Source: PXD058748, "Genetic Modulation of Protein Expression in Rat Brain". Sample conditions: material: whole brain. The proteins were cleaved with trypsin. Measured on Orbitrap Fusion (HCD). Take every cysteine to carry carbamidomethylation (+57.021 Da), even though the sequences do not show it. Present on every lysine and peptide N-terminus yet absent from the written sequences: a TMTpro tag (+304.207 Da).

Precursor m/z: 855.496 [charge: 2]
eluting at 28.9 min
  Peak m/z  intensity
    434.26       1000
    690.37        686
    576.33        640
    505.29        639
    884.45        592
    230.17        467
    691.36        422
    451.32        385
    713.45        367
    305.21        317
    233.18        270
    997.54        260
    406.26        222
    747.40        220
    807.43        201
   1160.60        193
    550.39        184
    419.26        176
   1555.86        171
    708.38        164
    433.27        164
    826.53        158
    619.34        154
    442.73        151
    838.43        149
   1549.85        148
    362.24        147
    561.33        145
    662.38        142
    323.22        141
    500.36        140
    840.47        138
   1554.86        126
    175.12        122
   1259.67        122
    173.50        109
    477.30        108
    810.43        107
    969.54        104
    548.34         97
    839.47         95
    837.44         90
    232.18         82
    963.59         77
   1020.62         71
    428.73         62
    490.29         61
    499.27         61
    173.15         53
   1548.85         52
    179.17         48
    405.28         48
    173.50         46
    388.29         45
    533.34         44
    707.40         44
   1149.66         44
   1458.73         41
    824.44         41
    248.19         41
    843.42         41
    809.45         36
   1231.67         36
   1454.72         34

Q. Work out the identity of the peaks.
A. 451.32 = y1 +K, 550.39 = y2 +V, 713.45 = y3 +Y, 826.53 = y4 +I, 963.59 = y5 +H, 1020.62 = y6 +G, 1149.66 = y7 +E, 362.24 = b1 +G, 433.27 = b2 +A, 561.33 = b3 +Q, 690.37 = b4 +E, 747.40 = b5 +G, 884.45 = b6 +H, 442.73 = b6²⁺, 997.54 = b7 +I, 499.27 = b7²⁺, 1160.60 = b8 +Y, 1259.67 = b9 +V, 405.28 = a2, 533.34 = a3, 662.38 = a4, 969.54 = a7, 1231.67 = a9, 305.21 = cleaved tag

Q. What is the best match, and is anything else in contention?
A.
1. GAQEGHIYVK (near certain, 99%)

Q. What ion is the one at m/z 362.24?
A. m/z 362.24 is labelled b1, which refers to the first residue (G), charge 1+.

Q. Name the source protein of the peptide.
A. Opalin (Opalin, A0ABK0LHC2), residues 146 to 155 (not unique: other genes encoding it, 1).

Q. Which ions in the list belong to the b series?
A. b1, b2, b3, b4, b5, b6, b7, b8 and b9.